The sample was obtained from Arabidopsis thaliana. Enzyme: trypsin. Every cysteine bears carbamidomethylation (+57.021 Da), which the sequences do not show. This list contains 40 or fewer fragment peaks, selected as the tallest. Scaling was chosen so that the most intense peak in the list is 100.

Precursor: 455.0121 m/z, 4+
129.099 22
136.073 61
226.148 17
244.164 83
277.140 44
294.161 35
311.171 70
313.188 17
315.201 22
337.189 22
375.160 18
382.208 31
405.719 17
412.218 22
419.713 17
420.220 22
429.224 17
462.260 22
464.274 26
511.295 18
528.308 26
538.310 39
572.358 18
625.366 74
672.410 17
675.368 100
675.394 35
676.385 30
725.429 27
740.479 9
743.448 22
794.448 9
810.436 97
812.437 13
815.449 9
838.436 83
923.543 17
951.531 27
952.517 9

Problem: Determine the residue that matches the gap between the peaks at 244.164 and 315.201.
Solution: The difference is 71.037, which corresponds to alanine (A), residue mass 71.037.

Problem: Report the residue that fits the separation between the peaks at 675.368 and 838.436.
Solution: The gap amounts to 163.068; the matching residue is tyrosine (Y) at residue mass 163.063.

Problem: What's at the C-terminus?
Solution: Lysine, written K.

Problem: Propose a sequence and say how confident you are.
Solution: HRLGPNYLQLPVNAPK
Match confidence: 0.99
Other possibilities: -

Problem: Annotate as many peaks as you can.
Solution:
675.37: b6
810.44: a7
244.16: y2
838.44: b7
625.37: y6
311.17: PVN internal
136.07: immonium Y
277.14: b2-NH3
382.21: LGPN internal
951.53: b8
464.27: b4
528.31: y5
315.20: y3
412.22: y4-NH3
511.30: y5-NH3
313.19: y6²⁺
419.71: b7²⁺